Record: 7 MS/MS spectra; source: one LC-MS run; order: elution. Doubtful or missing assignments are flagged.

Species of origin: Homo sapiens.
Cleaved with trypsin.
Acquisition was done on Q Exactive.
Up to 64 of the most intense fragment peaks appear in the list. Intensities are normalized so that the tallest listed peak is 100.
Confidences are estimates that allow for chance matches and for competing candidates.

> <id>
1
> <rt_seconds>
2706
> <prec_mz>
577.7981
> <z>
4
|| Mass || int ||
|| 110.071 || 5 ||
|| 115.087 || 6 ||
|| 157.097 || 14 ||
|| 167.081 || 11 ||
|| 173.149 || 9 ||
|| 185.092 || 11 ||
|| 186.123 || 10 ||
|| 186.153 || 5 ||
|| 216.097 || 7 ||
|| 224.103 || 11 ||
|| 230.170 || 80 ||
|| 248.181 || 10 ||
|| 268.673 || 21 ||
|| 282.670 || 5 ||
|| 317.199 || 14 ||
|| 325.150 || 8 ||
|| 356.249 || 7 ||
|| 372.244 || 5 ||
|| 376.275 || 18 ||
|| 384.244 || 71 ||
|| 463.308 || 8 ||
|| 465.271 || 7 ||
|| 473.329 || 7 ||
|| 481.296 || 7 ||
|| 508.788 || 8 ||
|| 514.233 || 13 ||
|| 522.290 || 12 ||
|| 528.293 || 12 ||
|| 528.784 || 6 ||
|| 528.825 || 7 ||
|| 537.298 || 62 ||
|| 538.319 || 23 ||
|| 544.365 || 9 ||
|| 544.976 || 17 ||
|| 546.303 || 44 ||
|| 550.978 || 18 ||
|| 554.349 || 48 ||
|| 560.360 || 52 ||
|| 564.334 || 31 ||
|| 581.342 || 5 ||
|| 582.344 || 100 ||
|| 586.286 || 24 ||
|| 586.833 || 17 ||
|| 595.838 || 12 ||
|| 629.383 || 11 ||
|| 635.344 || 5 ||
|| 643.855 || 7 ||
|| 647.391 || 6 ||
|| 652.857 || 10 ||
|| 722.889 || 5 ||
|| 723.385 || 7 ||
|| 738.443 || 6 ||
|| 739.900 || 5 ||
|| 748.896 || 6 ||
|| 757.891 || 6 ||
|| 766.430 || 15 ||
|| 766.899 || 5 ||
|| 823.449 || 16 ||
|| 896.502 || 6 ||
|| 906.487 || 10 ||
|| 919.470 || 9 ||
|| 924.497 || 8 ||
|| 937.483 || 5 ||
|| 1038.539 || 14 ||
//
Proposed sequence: [+229.1629]-PGPTPSGTNVGSS[+79.9663]GRSPSK[+229.1629]
Confidence in the match: 0.45
Runners-up: [+229.1629]-PGPTPSGTNVGSSGRS[+79.9663]PSK[+229.1629] 0.40; [+229.1629]-PGPTPSGTNVGS[+79.9663]SGRSPSK[+229.1629] 0.10
Organism: Homo sapiens
Peak assignments for the leading candidate:
m/z 157.097: int VG
m/z 167.081: int PS-18
m/z 185.092: int PS
m/z 216.097: int TN
m/z 230.170: intact tag
m/z 356.249: a2
m/z 376.275: y1
m/z 384.244: b2
m/z 463.308: y2
m/z 465.271: y7-98(2+)
m/z 481.296: b3
m/z 508.788: y8-98(2+)
m/z 537.298: y9-98(2+)
m/z 554.349: a4
m/z 560.360: y3
m/z 564.334: b4-18
m/z 582.344: b4
m/z 586.286: y9(2+)
m/z 586.833: y10-98(2+)
m/z 629.383: y4-18
m/z 643.855: y11-98(2+)
m/z 647.391: y4
m/z 722.889: y13-98(2+)
m/z 723.385: y13-98(2+) M+1
m/z 766.430: b6
m/z 823.449: b7
m/z 896.502: a8
m/z 906.487: b8-18
m/z 924.497: b8
m/z 1038.539: b9

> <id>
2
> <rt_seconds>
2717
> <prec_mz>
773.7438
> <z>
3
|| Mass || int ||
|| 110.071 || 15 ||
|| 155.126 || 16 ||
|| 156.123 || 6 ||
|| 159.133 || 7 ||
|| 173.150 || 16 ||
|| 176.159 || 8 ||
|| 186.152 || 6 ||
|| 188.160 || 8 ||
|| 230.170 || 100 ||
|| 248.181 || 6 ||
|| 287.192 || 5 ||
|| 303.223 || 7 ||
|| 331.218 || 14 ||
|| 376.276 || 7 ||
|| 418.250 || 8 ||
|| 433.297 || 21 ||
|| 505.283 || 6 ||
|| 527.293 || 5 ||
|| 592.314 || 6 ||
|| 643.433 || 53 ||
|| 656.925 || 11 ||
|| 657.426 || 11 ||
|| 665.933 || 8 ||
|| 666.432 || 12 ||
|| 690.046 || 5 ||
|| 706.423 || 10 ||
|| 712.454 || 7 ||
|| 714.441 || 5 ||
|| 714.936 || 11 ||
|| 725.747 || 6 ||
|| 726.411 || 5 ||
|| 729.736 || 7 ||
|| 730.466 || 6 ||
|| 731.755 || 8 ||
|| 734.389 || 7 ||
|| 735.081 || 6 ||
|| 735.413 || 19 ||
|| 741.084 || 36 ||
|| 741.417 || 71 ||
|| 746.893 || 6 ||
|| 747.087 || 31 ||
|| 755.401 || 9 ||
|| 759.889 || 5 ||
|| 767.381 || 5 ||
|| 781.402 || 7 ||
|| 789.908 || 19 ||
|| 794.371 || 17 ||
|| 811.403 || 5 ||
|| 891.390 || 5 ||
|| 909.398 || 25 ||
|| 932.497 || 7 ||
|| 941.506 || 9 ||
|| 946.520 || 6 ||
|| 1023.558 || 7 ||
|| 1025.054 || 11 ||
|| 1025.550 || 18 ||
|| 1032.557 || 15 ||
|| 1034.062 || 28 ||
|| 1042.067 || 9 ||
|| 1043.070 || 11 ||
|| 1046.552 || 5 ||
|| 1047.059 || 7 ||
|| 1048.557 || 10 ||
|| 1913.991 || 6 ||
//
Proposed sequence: [+229.1629]-TSSSSDDSK[+229.1629]RS[+79.9663]PLGK[+229.1629]
Confidence in the match: 0.95
Runners-up: [+229.1629]-TSSSSDDS[+79.9663]K[+229.1629]RSPLGK[+229.1629] 0.05
Monoisotopic mass: 2318.2088 Da | Matched intensity: 52% | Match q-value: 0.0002 | Organism: Homo sapiens | Residues the ladder does not order: S5-D6, S8-R10, P12-L13
Peak assignments for the leading candidate:
m/z 230.170: intact tag
m/z 303.223: a1
m/z 331.218: b1
m/z 376.276: y1
m/z 418.250: b2
m/z 433.297: y2
m/z 505.283: b3
m/z 592.314: b4
m/z 643.433: y4
m/z 656.925: y8-98(2+)
m/z 657.426: y8-98(2+) M+1
m/z 712.454: y5-98
m/z 714.441: y9-98(2+)
m/z 741.084: p-98(3+)
m/z 741.417: p-98(3+) M+1
m/z 746.893: b10-17(2+)
m/z 755.401: b10(2+)
m/z 789.908: b11-98(2+)
m/z 794.371: b6
m/z 891.390: b7-18
m/z 909.398: b7

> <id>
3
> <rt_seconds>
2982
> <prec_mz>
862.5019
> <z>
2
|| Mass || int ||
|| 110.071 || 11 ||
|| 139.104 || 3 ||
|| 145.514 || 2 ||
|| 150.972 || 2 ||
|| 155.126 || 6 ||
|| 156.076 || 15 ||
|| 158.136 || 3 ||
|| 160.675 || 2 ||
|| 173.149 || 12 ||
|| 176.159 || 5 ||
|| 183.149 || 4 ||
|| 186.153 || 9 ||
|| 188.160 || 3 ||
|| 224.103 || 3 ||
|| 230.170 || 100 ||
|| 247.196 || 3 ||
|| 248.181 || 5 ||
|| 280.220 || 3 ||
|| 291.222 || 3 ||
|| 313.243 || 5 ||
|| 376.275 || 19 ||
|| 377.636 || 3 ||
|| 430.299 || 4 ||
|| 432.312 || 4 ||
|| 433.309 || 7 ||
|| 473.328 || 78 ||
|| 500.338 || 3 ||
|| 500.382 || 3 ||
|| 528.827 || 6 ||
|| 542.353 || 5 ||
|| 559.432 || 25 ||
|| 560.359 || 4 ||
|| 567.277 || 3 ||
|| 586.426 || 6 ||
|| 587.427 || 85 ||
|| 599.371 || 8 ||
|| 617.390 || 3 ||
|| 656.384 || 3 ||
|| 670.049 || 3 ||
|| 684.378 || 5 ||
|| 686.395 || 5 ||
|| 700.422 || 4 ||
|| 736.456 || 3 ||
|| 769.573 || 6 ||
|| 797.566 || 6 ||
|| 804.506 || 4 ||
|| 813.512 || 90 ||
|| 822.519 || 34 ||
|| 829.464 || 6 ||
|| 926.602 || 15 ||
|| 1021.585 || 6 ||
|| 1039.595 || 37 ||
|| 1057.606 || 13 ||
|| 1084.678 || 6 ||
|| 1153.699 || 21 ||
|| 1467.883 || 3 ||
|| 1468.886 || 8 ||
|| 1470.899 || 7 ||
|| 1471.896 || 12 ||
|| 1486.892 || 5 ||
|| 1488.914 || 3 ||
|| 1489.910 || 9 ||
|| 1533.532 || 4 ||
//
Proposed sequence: [+229.1629]-K[+229.1629]PIETGS[+79.9663]PK[+229.1629]
Confidence in the match: 0.85
Runners-up: [+229.1629]-K[+229.1629]PIET[+79.9663]GSPK[+229.1629] 0.10
Monoisotopic mass: 1722.9890 Da | Matched intensity: 65% | Organism: Homo sapiens | Residues the ladder does not order: P2-I3, T5-G6
Peak assignments for the leading candidate:
m/z 230.170: intact tag
m/z 376.275: y1
m/z 473.328: y2
m/z 542.353: y3-98
m/z 559.432: a1
m/z 587.427: b1
m/z 599.371: y4-98
m/z 700.422: y5-98
m/z 769.573: a3
m/z 797.566: b3
m/z 813.512: p-98(2+)
m/z 829.464: y6-98
m/z 926.602: b4
m/z 1039.595: y8-98
m/z 1084.678: b6
m/z 1153.699: b7-98

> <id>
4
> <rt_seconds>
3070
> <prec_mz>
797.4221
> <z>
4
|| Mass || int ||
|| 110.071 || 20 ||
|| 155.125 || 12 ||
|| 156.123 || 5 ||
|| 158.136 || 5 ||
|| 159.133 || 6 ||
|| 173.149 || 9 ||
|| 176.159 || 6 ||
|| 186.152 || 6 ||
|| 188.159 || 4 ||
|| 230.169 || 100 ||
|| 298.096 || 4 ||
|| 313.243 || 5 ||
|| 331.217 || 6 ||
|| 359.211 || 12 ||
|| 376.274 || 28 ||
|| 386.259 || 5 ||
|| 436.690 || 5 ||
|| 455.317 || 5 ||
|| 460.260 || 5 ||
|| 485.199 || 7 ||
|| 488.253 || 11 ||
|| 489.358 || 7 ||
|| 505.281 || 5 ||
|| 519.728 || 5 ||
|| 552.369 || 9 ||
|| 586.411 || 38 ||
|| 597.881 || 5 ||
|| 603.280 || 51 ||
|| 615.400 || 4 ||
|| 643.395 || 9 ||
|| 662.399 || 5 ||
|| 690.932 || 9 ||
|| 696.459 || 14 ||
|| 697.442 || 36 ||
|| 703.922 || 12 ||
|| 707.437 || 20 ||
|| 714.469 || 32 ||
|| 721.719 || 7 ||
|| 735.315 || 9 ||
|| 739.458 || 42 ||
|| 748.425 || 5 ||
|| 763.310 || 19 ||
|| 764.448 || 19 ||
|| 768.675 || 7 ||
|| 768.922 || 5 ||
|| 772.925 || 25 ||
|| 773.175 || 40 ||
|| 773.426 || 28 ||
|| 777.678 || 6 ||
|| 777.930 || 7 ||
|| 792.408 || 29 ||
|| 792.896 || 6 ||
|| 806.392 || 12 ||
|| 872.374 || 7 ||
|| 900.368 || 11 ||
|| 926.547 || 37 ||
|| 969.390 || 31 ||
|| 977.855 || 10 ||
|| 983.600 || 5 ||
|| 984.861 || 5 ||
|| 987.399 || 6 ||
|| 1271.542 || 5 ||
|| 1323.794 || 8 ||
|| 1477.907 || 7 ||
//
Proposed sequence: [+229.1629]-EEDC[+57.0215]HS[+79.9663]PTSK[+229.1629]PPK[+229.1629]PDQPLK[+229.1629]
Confidence in the match: 0.85
Runners-up: [+229.1629]-EEDC[+57.0215]HSPT[+79.9663]SK[+229.1629]PPK[+229.1629]PDQPLK[+229.1629] 0.10; [+229.1629]-EEDC[+57.0215]HSPTS[+79.9663]K[+229.1629]PPK[+229.1629]PDQPLK[+229.1629] 0.05
Monoisotopic mass: 3185.6603 Da | Matched intensity: 77% | Organism: Homo sapiens | Residues the ladder does not order: P7-K10, P12-K13, P14-D15
Peak assignments for the leading candidate:
m/z 110.071: imm(H)
m/z 230.169: intact tag
m/z 298.096: int C[+57.0215]H
m/z 331.217: a1
m/z 359.211: b1
m/z 376.274: y1
m/z 455.317: int K[+229.1629]P
m/z 460.260: a2
m/z 485.199: b6-98(2+)
m/z 488.253: b2
m/z 489.358: y2
m/z 552.369: int K[+229.1629]PP
m/z 586.411: y3
m/z 603.280: b3
m/z 643.395: int PTSK[+229.1629]
m/z 690.932: y8(2+)
m/z 696.459: y4-18
m/z 697.442: y4-17
m/z 707.437: y13(3+)
m/z 714.469: y4
m/z 735.315: a4
m/z 739.458: y9(2+)
m/z 763.310: b4
m/z 764.448: int PPK[+229.1629]PD
m/z 772.925: p-98(4+)
m/z 773.175: p-98(4+) M+1
m/z 773.426: p-98(4+) M+2
m/z 806.392: b10-98(2+)
m/z 872.374: a5
m/z 900.368: b5
m/z 926.547: y6
m/z 969.390: b6-98
m/z 1477.907: y9

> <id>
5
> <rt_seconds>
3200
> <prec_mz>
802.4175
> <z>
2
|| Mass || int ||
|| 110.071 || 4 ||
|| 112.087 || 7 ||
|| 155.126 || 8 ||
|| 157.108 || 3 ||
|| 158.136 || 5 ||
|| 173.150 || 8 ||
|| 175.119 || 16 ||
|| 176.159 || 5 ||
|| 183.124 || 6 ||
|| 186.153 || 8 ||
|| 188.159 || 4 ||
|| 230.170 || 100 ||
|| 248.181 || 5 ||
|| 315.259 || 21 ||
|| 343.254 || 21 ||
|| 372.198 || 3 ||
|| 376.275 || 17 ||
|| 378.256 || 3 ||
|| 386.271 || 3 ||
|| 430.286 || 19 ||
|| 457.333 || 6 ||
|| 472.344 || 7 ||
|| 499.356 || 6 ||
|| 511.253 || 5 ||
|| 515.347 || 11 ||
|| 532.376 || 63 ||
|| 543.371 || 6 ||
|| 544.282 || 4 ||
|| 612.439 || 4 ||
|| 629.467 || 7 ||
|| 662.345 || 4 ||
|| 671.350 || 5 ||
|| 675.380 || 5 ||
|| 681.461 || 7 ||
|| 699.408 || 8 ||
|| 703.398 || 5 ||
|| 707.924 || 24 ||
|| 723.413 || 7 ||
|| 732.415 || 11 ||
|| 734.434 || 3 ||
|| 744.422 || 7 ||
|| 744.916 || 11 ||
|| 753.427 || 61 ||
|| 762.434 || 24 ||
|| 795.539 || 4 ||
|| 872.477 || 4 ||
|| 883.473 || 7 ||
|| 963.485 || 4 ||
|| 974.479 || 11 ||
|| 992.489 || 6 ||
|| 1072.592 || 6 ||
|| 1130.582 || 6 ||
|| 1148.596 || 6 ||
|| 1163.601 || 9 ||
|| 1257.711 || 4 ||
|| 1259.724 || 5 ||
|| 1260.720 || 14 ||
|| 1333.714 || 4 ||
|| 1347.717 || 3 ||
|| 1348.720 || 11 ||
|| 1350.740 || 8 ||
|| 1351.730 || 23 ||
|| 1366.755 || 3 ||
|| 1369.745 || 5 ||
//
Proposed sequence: [+229.1629]-ISIC[+57.0215]S[+79.9663]SDK[+229.1629]R
Confidence in the match: 0.95
Runners-up: [+229.1629]-ISIC[+57.0215]SS[+79.9663]DK[+229.1629]R 0.05
Monoisotopic mass: 1602.8206 Da | Matched intensity: 51% | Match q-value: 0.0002 | Organism: Homo sapiens | Residues the ladder does not order: S6-D7
Peak assignments for the leading candidate:
m/z 112.087: imm(R-17)
m/z 157.108: y1-18
m/z 175.119: y1
m/z 230.170: intact tag
m/z 315.259: a1
m/z 343.254: b1
m/z 430.286: b2
m/z 515.347: y2-17
m/z 532.376: y2
m/z 543.371: b3
m/z 703.398: b4
m/z 734.434: y4
m/z 753.427: p-98(2+)
m/z 963.485: y6-98
m/z 974.479: b7-98
m/z 1163.601: y8-98

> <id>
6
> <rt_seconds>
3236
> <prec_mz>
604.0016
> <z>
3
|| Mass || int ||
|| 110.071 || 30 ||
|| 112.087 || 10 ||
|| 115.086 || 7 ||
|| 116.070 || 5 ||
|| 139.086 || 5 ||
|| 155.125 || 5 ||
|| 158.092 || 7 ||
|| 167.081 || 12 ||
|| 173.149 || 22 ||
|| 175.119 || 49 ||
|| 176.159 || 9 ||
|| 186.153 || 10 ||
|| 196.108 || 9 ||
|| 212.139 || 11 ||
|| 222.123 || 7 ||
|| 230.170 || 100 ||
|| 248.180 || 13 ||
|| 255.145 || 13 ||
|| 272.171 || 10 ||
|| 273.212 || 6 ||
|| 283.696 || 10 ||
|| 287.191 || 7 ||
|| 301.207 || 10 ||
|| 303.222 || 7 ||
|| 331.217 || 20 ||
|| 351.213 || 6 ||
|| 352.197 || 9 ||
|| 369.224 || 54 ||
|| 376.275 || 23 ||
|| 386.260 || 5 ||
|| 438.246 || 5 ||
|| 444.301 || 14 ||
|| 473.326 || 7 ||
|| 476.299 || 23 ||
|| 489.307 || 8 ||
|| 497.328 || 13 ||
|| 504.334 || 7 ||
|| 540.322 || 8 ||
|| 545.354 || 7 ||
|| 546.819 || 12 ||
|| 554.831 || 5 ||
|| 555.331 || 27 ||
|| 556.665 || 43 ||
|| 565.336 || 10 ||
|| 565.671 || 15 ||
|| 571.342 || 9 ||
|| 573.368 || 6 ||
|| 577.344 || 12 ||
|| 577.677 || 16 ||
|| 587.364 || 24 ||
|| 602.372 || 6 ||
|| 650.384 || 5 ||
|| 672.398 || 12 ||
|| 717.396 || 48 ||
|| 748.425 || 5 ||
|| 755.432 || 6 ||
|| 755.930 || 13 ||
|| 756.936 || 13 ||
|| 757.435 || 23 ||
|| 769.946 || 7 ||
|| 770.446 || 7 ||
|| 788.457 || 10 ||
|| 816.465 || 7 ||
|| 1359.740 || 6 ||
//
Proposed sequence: [+229.1629]-TLTGDVK[+229.1629]TS[+79.9663]PPR
Confidence in the match: 0.98
Monoisotopic mass: 1808.9803 Da | Matched intensity: 45% | Organism: Homo sapiens | Residues the ladder does not order: T8-S9
Peak assignments:
m/z 112.087: imm(R-17)
m/z 158.092: y1-17
m/z 175.119: y1
m/z 230.170: intact tag
m/z 255.145: y2-17
m/z 272.171: y2
m/z 303.222: a1
m/z 331.217: b1
m/z 351.213: y3-18
m/z 352.197: y3-17
m/z 369.224: y3
m/z 438.246: y4-98
m/z 444.301: b2
m/z 545.354: b3
m/z 571.342: p-98(3+)
m/z 587.364: b7(2+)
m/z 602.372: b4
m/z 672.398: b9-98(2+)
m/z 717.396: b5
m/z 816.465: b6

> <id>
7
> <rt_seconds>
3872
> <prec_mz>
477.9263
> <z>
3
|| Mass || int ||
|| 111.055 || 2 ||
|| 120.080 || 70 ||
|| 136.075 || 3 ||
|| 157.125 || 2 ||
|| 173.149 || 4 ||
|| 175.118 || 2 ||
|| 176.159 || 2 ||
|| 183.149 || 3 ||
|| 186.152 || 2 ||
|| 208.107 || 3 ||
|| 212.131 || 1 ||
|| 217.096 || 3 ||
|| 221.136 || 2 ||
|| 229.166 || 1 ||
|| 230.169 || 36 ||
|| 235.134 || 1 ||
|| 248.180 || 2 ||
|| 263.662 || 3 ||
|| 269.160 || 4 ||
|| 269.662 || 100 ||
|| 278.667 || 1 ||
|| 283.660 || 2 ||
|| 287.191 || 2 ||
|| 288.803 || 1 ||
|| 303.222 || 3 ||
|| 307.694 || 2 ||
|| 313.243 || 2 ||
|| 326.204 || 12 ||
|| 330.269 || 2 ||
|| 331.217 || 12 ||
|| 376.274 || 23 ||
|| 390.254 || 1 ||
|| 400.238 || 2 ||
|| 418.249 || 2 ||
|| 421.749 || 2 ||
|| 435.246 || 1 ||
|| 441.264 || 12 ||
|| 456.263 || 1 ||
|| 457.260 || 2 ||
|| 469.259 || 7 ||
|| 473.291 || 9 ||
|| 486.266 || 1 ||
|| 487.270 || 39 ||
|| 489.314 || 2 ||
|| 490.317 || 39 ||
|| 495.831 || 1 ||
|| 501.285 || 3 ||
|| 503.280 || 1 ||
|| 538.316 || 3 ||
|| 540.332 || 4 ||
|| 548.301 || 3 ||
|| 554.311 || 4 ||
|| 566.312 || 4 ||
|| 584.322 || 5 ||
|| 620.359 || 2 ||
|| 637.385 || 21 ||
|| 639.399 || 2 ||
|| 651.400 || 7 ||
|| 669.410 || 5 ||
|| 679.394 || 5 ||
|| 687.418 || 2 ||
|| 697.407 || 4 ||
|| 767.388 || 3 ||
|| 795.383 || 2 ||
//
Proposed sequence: [+229.1629]-TSS[+79.9663]PLFNK[+229.1629]
Confidence in the match: 0.98
Monoisotopic mass: 1430.7576 Da | Matched intensity: 54% | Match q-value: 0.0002 | Organism: Homo sapiens | Residues the ladder does not order: S3-L5
Peak assignments:
m/z 120.080: imm(F)
m/z 230.169: intact tag
m/z 303.222: a1
m/z 331.217: b1
m/z 376.274: y1
m/z 390.254: a2
m/z 400.238: b2-18
m/z 418.249: b2
m/z 473.291: y2-17
m/z 487.270: b3-98
m/z 490.317: y2
m/z 584.322: b4-98
m/z 620.359: y3-17
m/z 637.385: y3
m/z 697.407: b5-98
m/z 767.388: a5
m/z 795.383: b5